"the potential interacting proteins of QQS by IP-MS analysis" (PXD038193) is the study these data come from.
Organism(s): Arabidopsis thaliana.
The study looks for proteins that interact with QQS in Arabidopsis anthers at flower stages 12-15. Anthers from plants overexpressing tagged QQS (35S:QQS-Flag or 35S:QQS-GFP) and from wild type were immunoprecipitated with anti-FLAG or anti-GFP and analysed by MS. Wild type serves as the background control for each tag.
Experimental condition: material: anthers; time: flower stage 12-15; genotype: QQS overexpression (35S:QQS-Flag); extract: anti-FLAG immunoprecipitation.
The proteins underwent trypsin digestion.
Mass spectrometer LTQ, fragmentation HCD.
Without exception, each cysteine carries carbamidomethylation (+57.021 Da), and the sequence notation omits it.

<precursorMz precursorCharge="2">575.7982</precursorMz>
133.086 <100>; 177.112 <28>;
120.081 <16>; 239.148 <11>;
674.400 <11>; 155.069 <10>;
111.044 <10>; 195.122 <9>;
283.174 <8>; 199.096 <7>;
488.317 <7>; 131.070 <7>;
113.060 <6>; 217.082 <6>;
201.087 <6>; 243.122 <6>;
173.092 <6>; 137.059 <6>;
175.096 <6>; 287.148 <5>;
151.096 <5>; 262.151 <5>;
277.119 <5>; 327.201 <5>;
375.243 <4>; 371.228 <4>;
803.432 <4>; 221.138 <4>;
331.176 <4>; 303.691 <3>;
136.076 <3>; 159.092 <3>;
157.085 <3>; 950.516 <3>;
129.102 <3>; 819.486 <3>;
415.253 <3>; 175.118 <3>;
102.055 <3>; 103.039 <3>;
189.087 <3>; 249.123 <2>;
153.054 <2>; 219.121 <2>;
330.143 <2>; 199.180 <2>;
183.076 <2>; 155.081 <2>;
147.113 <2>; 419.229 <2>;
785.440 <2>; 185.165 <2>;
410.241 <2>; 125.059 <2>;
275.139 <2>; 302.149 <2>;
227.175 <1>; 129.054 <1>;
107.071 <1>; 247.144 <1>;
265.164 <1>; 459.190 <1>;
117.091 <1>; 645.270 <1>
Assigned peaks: 102.055 is a1, 120.081 is imm F, 159.092 is imm W, 173.092 is a2, 175.118 is y1, 183.076 is b2-H2O, 201.087 is b2, 262.151 is y2, 330.143 is b3-H2O, 459.190 is b4-H2O, 488.317 is y4, 645.270 is b5-H2O, 674.400 is y5, 785.440 is y6-H2O, 803.432 is y6, 950.516 is y7
Rank 1: EAFEWLISR
Posterior probability: 99%
Precursor error: -0.0 ppm
Observed mass: 1149.582 Da
Residues whose order the peaks leave open: E1-A2